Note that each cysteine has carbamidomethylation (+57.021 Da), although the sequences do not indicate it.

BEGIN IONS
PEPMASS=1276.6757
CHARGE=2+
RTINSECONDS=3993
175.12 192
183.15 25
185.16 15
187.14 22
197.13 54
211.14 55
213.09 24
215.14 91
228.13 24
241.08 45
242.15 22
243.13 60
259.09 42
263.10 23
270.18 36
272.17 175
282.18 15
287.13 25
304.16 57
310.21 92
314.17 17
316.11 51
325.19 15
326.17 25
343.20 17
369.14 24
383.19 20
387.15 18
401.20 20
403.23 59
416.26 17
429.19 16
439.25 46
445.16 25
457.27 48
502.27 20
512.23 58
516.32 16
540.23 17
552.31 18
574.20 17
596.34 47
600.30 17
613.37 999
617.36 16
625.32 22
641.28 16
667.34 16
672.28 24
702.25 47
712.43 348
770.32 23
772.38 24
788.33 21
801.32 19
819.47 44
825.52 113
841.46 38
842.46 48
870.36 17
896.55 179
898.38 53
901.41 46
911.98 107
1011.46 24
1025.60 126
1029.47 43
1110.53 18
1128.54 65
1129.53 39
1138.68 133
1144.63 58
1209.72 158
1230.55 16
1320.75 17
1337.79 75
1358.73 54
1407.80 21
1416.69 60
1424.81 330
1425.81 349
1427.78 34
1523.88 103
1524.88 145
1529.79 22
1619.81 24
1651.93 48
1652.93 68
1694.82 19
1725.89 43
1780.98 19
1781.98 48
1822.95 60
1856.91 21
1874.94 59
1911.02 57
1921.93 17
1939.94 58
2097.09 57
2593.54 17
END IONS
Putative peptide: ITIEGEEEQVSQALEAIVPLVER 99%
Matched intensity: 71%
Bond coverage: 17 of 22
Protein: Phosphoglucosamine mutase (glmM, B5Y9E8)
Measured neutral mass: 2551.337 Da
Labelled peaks: 175.12 (y1), 183.15 (internal-PL-28), 187.14 (a2), 197.13 (b2-18), 211.14 (internal-PL), 215.14 (b2), 228.13 (internal-QV), 241.08 (internal-EE-18), 243.13 (internal-IE), 259.09 (internal-EE), 287.13 (y2-17), 304.16 (y2), 310.21 (b3-18), 314.17 (internal-ALE), 316.11 (internal-EGE), 369.14 (internal-EEQ-18), 387.15 (internal-EEQ), 401.20 (internal-TIEG), 403.23 (y3), 429.19 (internal-IEGE), 439.25 (b4-18), 445.16 (internal-EGEE), 457.27 (b4), 516.32 (y4), 596.34 (y5-17), 613.37 (y5), 625.32 (b6-18), 712.43 (y6), 772.38 (b7), 825.52 (y7), 896.55 (y8), 901.41 (b8), 1011.46 (b9-18), 1025.60 (y9), 1029.47 (b9), 1110.53 (b10-18), 1128.54 (b10), 1138.68 (y10), 1209.72 (y11), 1320.75 (y12-17), 1424.81 (y13), 1425.81 (y13 M+1), 1523.88 (y14), 1524.88 (y14 M+1), 1651.93 (y15), 1652.93 (y15 M+1), 1780.98 (y16)

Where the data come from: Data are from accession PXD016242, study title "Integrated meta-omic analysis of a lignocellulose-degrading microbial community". Sample details: organism: SEM1b microbial consortium (Ruminiclostridium thermocellum, Coprothermobacter proteolyticus, Methanothermobacter thermautotrophicus and others); material: cells from culture; medium: spruce cellulose medium; time: 18 h. The protease here was trypsin. Fragment spectra were generated by HCD and measured on Q Exactive.